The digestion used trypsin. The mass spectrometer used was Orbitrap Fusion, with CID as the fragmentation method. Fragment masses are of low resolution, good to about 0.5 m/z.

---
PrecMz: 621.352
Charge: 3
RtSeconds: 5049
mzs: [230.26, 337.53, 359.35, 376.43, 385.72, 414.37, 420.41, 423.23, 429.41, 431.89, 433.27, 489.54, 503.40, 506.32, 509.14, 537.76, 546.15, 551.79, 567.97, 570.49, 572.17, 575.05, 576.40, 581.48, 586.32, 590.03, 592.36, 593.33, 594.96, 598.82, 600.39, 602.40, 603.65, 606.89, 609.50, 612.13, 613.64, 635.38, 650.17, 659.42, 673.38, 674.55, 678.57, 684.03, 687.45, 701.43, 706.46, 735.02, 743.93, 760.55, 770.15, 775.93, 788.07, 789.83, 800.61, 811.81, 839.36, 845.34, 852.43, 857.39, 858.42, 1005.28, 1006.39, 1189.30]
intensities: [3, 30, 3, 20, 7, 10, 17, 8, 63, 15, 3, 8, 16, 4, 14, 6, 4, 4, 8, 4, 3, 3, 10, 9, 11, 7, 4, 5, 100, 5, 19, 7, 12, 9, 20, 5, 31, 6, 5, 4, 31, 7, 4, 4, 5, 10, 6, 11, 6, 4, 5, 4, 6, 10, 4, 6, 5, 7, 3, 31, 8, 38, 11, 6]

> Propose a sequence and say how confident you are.
[TMT6plex]-IGTVTSGC[Carbamidomethyl]PSPSLK[TMT6plex] [99%]

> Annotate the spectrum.
ion	m/z
b10²⁺	594.96
y6²⁺	429.41
b8	1005.28
y4	673.38
y6	857.39
y4²⁺	337.53
y1	376.43
b4	600.39
b8²⁺	503.40
y7²⁺	509.14
b13-H2O²⁺	735.02
b8+i	1006.39
b10-H2O²⁺	586.32
y3	576.40
b7-H2O²⁺	414.37
b5	701.43
y9²⁺	581.48
y6+i	858.42
y2	489.54
b7²⁺	423.23
y4+i	674.55
b7	845.34
y8²⁺	537.76
b13²⁺	743.93
b12²⁺	687.45
b9²⁺	551.79

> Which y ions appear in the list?
y1, y2, y3, y4, y6, y7, y8 and y9.

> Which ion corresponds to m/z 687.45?
The identity of the m/z 687.45 peak is b12²⁺: the first 12 residues (IGTVTSGCPSPS), charge 2+.